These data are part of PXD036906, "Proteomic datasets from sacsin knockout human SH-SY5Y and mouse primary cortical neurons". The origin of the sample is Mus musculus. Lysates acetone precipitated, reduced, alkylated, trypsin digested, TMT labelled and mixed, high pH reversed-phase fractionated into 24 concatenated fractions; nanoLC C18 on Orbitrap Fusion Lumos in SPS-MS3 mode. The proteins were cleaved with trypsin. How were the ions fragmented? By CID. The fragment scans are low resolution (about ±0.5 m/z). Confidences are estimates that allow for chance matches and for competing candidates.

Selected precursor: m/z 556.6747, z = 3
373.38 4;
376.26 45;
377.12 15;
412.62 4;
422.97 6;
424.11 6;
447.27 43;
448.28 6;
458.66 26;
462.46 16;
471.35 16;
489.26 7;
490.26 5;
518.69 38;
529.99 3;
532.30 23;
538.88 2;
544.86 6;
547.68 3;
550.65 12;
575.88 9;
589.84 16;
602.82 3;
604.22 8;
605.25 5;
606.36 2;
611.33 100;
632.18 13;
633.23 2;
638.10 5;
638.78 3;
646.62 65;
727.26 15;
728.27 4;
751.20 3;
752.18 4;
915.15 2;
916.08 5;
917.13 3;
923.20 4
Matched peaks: 376.26 is y1 +K[TMT6plex] | 447.27 is y2 +A | 632.18 is y4 +NA | 422.97 is y6++ +VL | 471.35 is y7++ +P | 727.26 is b5 | 462.46 is b7++ +PV | 518.69 is b8++ +L | 575.88 is b9++ +N | 611.33 is b10++ +A | 646.62 is b11++ +A | 550.65 is prec-H2O+++ | 377.12 is y1 M+1 | 448.28 is y2 M+1 | 633.23 is y4 M+1 | 728.27 is b5 M+1
Suggested sequence: [TMT6plex]-DVPSVPVLNAAK[TMT6plex], firm
Modifications: a TMT 6/10/11-plex tag on the N-terminus and a TMT 6/10/11-plex tag on K12; Elemental formula: C70[13C]8H132N16[15N]2O21; Calculated mass: 1667.0024 Da; Precursor mass error: -0.0 ppm; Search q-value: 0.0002; Protein: Calmodulin-regulated spectrin-associated protein 2 (Camsap2, Q8C1B1); Order taken from the database: D1-V5